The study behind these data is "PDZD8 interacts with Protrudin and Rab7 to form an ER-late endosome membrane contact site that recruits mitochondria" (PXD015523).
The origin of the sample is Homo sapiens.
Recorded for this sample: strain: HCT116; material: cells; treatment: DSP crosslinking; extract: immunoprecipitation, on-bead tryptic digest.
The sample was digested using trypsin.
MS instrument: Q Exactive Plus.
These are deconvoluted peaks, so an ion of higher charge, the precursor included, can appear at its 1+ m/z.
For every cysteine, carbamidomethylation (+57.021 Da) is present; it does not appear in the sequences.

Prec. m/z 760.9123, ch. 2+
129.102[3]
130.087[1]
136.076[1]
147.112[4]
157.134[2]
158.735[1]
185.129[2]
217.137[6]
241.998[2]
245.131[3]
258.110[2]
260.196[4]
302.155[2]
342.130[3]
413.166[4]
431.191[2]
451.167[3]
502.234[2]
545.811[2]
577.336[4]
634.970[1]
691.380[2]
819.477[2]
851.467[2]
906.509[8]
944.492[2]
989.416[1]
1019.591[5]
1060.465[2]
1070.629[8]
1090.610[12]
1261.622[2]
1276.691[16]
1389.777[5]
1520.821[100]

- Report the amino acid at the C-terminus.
  K (lysine).

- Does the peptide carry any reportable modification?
  No reportable modification.

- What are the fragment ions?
  y1 (147.112); y2 (260.196); y5 (577.336); y6 (691.380); y7 (819.477); y8 (906.509); y9 (1019.591); y10 (1090.610); y10²⁺ (545.811); y12 (1276.691); y13 (1389.777); b2 (245.131); b3 (302.155); b4 (431.191); b5 (502.234); b9 (944.492); b12 (1261.622); y1-H2O (129.102); y1-NH3 (130.087); a2 (217.137); precursor (1520.821); int GEA (258.110); imm Y (136.076)

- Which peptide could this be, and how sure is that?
  MLGEALSKNPGYIK (confidence 99%)

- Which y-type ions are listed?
  y1, y2, y5, y6, y7, y8, y9, y10, y12 and y13.

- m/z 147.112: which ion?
  m/z 147.112 is identified as y1, representing the last residue (K), charge 1+.

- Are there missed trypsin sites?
  It contains 1, located after K8.

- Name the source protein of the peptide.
  Prohibitin-2 (PHB2, Q99623), residues 237 to 250.